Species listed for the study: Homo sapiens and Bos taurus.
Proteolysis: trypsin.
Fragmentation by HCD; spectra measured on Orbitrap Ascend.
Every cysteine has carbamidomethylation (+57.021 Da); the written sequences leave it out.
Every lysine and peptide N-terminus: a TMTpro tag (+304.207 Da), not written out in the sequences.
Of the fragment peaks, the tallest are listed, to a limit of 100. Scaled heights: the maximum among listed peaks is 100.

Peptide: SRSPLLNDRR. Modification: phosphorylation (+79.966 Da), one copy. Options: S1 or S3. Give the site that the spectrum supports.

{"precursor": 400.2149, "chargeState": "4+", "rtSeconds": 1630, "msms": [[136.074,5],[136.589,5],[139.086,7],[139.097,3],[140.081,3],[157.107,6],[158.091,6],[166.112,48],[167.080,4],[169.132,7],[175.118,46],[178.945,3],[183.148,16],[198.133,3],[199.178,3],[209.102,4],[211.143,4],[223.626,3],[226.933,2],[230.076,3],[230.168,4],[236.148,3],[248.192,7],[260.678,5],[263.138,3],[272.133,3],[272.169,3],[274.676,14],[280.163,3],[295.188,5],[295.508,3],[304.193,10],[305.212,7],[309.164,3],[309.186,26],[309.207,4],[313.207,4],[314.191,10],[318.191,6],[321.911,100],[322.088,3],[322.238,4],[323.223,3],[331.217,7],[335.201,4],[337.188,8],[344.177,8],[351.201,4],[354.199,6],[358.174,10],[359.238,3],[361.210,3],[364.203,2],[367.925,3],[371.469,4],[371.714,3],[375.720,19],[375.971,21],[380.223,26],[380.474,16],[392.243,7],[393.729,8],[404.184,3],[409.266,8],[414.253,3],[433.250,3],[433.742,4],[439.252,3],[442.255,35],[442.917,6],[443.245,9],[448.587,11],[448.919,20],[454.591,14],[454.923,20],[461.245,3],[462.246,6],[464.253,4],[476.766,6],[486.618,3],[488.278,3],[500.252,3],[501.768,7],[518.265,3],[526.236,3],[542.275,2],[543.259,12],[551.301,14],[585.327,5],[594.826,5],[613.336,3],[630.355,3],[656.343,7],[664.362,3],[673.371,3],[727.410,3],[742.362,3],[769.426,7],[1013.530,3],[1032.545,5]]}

Take b_2²⁺ at 274.676 and b_1 at 392.243: this evidence fits S3 and not S1. Localized to S3: SRS(ph)PLLNDRR.

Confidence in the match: 99%
Ions assigned:
166.112	y_2²⁺
175.118	y_1
442.255	y_7²⁺
309.186	b_3-H3PO4²⁺
375.971	p-H3PO4⁴⁺ M+1
375.720	p-H3PO4⁴⁺
274.676	b_2²⁺
543.259	y_4-NH3
314.191	y_2-NH3
358.174	b_3²⁺
337.188	y_5²⁺
393.729	y_6²⁺
769.426	y_6-NH3
392.243	b_1
331.217	y_2
656.343	y_5-NH3
305.212	tag ion
158.091	y_1-NH3
157.107	y_1-H2O
476.766	y_8-H3PO4²⁺
585.327	b_8-H3PO4²⁺
433.742	y_7-NH3²⁺
313.207	y_2-H2O
433.250	y_7-H2O²⁺
414.253	b_5-H3PO4²⁺
223.626	y_3²⁺
673.371	y_5
272.133	y_4-NH3²⁺
542.275	y_4-H2O